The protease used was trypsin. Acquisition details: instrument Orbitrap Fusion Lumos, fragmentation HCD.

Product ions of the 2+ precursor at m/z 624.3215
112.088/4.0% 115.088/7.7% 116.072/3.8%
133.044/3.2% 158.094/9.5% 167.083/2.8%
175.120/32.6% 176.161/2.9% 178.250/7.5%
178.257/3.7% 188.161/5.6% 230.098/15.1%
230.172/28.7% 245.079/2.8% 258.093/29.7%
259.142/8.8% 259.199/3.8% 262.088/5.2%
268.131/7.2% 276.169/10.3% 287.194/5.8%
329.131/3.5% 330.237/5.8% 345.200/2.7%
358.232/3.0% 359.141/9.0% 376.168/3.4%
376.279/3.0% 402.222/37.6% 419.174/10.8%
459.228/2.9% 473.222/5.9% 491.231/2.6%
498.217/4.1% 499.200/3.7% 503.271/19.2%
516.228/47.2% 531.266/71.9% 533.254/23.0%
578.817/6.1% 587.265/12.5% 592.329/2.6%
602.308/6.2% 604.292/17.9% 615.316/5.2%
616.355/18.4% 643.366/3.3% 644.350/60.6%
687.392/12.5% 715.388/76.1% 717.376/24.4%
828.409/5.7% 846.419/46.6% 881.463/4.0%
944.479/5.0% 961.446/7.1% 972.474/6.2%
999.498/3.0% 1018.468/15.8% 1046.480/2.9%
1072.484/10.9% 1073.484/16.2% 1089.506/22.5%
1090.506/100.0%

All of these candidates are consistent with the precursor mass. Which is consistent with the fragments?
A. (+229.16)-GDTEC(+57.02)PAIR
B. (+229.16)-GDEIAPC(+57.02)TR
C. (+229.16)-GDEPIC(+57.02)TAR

The answer is B, (+229.16)-GDEIAPC(+57.02)TR. b and y ions matched in the spectrum: 6 for A, 13 for B and 7 for C.

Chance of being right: 0.99
Peaks accounted for:
imm. R-NH3	112.088
imm. C(cam)	133.044
y1-NH3	158.094
y1	175.120
PC(+57.02)-CO internal	230.098
whole tag	230.172
DE internal	245.079
PC(+57.02) internal	258.093
y2-NH3	259.142
a1	259.199
C(+57.02)T internal	262.088
y2	276.169
b1	287.194
APC(+57.02) internal	329.131
PC(+57.02)T internal	359.141
b2	402.222
y3-NH3	419.174
a3	503.271
y4-NH3	516.228
b3	531.266
y4	533.254
y5-NH3	587.265
y5	604.292
precursor-H2O++	615.316
a4	616.355
b4	644.350
a5	687.392
b5	715.388
y6	717.376
y7-H2O	828.409
y7	846.419
a7	944.479
y8	961.446
b7	972.474